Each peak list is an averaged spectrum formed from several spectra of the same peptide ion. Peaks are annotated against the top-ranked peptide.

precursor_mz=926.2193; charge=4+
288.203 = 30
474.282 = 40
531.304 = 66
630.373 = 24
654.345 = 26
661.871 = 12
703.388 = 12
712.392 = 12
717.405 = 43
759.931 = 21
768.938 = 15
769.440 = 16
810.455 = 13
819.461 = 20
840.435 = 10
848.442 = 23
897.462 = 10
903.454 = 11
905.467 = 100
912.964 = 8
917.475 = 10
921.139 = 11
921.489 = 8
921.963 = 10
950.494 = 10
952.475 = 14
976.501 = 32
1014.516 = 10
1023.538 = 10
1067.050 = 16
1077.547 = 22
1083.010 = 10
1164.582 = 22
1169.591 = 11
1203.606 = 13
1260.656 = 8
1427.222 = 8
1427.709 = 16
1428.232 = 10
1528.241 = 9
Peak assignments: 288.203 -> y2 +IR, 474.282 -> y3 +W, 531.304 -> y4 +G, 630.373 -> y5 +V, 717.405 -> y6 +S, 848.442 -> y7 +M, 905.467 -> y8 +G, 976.501 -> y9 +A, 1077.547 -> y10 +T, 1164.582 -> y11 +S, 952.475 -> y18^2, 1083.010 -> y20^2 +TC[Carbamidomethyl], 654.345 -> b7, 950.494 -> b18^2, 1169.591 -> b22^2, 1427.709 -> b28^2, 1528.241 -> b30-NH3^2, 921.963 -> precursor-NH3^4, 1428.232 -> b28^2 isotope
Peptide: ESGPALVKPTQ[Deamidated]TLTLTC[Carbamidomethyl]TFSGFSLSTAGMSVGWIR
Reliability: 0.90
Molecular formula: C164H261N41O52S2
Share of listed intensity explained: 67%
Order not fixed by the main ion series: E1-V7, K8-L15, T16-C17, F19-F22, S23-L24, I34-R35

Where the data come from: Fragmentation was carried out by HCD.